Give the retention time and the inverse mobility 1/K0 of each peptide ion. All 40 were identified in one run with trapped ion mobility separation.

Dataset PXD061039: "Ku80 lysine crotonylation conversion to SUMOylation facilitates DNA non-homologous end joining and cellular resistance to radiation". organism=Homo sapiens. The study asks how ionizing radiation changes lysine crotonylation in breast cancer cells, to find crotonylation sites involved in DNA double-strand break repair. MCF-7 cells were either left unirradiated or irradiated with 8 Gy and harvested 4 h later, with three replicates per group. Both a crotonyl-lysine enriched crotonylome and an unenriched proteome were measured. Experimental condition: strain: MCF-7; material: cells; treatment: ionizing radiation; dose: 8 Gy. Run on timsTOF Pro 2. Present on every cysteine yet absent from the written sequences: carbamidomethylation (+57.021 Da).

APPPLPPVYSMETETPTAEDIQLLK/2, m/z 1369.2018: 76.8 min, 1/K0 1.353
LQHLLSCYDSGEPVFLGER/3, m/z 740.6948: 50.1 min, 1/K0 0.918
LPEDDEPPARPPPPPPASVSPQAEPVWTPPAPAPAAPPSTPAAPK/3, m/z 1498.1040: 55.7 min, 1/K0 1.240
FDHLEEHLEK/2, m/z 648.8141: 10.2 min, 1/K0 0.978
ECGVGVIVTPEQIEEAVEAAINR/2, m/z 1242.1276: 88.1 min, 1/K0 1.326
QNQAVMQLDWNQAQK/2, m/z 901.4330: 36.3 min, 1/K0 1.099
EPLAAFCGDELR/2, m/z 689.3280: 40.4 min, 1/K0 1.001
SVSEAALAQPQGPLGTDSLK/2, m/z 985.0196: 41.7 min, 1/K0 1.191
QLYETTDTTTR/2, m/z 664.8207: 9.2 min, 1/K0 0.966
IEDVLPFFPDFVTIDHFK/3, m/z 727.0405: 84.5 min, 1/K0 0.963
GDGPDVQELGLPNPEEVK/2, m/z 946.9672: 51.5 min, 1/K0 1.121
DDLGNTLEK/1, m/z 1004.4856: 13.5 min, 1/K0 1.124
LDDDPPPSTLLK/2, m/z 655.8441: 31.3 min, 1/K0 0.967
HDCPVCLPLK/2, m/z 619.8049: 23.2 min, 1/K0 0.927
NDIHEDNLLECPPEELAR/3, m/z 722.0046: 42.0 min, 1/K0 0.900
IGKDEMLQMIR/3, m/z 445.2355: 33.7 min, 1/K0 0.802
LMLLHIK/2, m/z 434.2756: 28.2 min, 1/K0 0.823
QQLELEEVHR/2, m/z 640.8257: 14.0 min, 1/K0 0.952
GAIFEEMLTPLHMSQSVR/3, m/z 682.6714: 68.5 min, 1/K0 0.864
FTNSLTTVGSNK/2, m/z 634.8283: 15.7 min, 1/K0 0.939
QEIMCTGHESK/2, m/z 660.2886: 1.7 min, 1/K0 0.952
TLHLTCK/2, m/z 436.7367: 0.4 min, 1/K0 0.799
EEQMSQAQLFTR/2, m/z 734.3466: 27.5 min, 1/K0 0.997
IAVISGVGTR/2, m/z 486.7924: 22.0 min, 1/K0 0.830
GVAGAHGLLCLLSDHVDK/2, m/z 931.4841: 47.0 min, 1/K0 1.191
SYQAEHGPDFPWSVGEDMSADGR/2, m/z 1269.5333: 50.9 min, 1/K0 1.295
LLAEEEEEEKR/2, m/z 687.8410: 7.2 min, 1/K0 0.994
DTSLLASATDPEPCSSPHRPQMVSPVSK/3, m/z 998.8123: 36.4 min, 1/K0 1.080
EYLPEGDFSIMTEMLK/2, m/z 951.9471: 80.3 min, 1/K0 1.173
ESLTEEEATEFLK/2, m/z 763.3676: 47.5 min, 1/K0 1.029
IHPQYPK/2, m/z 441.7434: 2.8 min, 1/K0 0.837
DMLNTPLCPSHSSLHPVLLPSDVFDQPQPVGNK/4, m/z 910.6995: 70.6 min, 1/K0 0.944
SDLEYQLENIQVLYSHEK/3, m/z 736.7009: 59.5 min, 1/K0 0.989
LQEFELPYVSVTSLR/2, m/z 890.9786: 74.1 min, 1/K0 1.125
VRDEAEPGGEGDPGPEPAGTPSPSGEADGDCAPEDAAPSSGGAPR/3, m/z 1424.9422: 24.9 min, 1/K0 1.143
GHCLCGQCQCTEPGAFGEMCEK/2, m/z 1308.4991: 21.9 min, 1/K0 1.239
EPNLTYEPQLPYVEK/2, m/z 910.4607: 52.1 min, 1/K0 1.142
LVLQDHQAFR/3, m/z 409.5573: 16.2 min, 1/K0 0.772
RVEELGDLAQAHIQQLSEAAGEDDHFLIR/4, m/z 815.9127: 64.9 min, 1/K0 1.076
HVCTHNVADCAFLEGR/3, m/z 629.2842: 17.7 min, 1/K0 0.859